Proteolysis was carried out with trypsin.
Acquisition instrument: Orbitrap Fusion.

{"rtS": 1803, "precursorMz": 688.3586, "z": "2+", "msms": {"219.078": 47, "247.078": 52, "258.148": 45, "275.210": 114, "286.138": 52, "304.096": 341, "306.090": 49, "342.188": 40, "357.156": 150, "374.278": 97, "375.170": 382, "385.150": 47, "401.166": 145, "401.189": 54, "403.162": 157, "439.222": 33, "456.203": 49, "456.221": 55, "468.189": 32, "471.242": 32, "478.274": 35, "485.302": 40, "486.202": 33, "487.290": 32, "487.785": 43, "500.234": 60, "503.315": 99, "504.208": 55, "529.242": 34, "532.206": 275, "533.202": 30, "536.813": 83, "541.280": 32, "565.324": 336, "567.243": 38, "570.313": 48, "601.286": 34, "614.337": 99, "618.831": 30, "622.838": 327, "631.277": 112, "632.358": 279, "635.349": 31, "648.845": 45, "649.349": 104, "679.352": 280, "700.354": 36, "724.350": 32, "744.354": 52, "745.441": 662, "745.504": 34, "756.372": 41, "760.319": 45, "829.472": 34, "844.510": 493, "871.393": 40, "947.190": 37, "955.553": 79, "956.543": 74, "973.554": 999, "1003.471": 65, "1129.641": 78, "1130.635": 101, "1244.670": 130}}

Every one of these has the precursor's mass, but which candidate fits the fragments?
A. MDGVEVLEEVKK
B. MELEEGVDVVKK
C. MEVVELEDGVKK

A, i.e. MDGVEVLEEVKK.

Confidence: 99%
Ions assigned: y8 = 973.554 | y6 = 745.441 | y7 = 844.510 | a4 = 375.170 | b3 = 304.096 | y10^2 = 565.324 | y11^2 = 622.838 | precursor-H2O^2 = 679.352 | y5 = 632.358 | b5 = 532.206 | b4 = 403.162 | internal DGVE = 401.166 | y11 = 1244.670 | y2 = 275.210 | b6 = 631.277 | y10+i = 1130.635 | y4 = 503.315 | y3 = 374.278 | y9^2 = 536.813 | y8-H2O = 955.553 | y10 = 1129.641 | a5 = 504.208 | b2 = 247.078 | b7 = 744.354 | internal GVE = 286.138 | a2 = 219.078 | b4-H2O = 385.150 | y4-H2O = 485.302 | y8-H2O^2 = 478.274 | internal EVLE = 471.242